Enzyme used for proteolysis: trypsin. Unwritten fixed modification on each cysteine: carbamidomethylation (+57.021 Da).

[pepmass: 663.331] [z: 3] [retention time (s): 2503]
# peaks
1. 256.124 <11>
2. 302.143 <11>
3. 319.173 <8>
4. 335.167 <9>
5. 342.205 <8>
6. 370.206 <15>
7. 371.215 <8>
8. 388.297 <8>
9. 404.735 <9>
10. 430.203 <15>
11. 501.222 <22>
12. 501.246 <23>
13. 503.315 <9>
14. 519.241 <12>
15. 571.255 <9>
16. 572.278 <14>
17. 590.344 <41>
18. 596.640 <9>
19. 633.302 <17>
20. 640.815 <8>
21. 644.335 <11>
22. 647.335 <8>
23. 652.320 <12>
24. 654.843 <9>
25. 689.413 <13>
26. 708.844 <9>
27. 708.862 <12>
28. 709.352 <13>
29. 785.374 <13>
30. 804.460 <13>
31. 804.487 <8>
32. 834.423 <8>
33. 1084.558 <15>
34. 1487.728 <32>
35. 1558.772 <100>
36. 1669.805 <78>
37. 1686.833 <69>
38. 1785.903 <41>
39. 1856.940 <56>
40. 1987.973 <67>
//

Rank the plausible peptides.
1. MAVQAAETYGYNVSDKLK | 0.99

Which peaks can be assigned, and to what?
y14+: 1558.772
y15-NH3+: 1669.805
y15+: 1686.833
precursor+: 1987.973
y17+: 1856.940
y5+: 590.344
y16+: 1785.903
y13+: 1487.728
b5+: 501.246
AVQA internal: 370.206
b6+: 572.278
y6+: 689.413
y12++: 708.862
y11++: 644.335
y4+: 503.315
y3+: 388.297

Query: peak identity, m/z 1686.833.
m/z 1686.833 is due to y15+, that is, the last 15 residues (QAAETYGYNVSDKLK), charge 1+.

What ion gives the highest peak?
The ion y14+ gives the peak at m/z 1558.772; it corresponds to the last 14 residues (AAETYGYNVSDKLK), charge 1+.

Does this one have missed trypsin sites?
Cleavage was missed after K16, for a total of 1.